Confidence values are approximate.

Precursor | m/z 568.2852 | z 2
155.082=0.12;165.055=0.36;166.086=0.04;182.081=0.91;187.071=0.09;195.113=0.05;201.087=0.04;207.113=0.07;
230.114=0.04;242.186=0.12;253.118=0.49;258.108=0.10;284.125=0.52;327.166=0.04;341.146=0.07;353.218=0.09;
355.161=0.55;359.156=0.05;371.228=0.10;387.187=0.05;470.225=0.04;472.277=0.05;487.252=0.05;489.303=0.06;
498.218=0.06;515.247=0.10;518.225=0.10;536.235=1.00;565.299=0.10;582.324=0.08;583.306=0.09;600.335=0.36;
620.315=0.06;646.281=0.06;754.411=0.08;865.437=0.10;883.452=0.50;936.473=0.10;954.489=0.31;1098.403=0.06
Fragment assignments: 155.082 internal PG; 182.081 y1; 187.071 internal GE; 201.087 internal EA; 230.114 internal TQ; 242.186 b2; 253.118 y2; 258.108 internal GEA; 284.125 internal PGE; 327.166 internal TQP; 341.146 internal ETQ-H2O; 353.218 b3-H2O; 355.161 internal PGEA; 359.156 internal ETQ; 371.228 b3; 472.277 b4; 487.252 internal KETQ; 518.225 y5-H2O; 536.235 y5; 582.324 b5-H2O; 583.306 b5-NH3; 600.335 b5; 646.281 y6-H2O; 754.411 b7; 865.437 b8-H2O; 883.452 b8; 936.473 b9-H2O; 954.489 b9
Candidate peptides:
1. LKETQPGEAY	confident
Formula: C50H78N12O18; Calculated mass: 1134.5557 Da; Precursor mass error: +0.1 ppm; Explained intensity: 86%; Cleavages seen: 7 of 9; From protein: Microtubule-associated protein 1B (Map1b, P14873)

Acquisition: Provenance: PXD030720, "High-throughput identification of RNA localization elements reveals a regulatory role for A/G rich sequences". Sample origin: Mus musculus. Conditions of this sample: material: RNA pull-down eluate from differentiated neuronal cell lysate; extract: desthiobiotinylated RNA affinity purification. For digestion, trypsin was used. Spectrometer: Q Exactive HF. These are deconvoluted peaks, so an ion of higher charge, the precursor included, can appear at its 1+ m/z.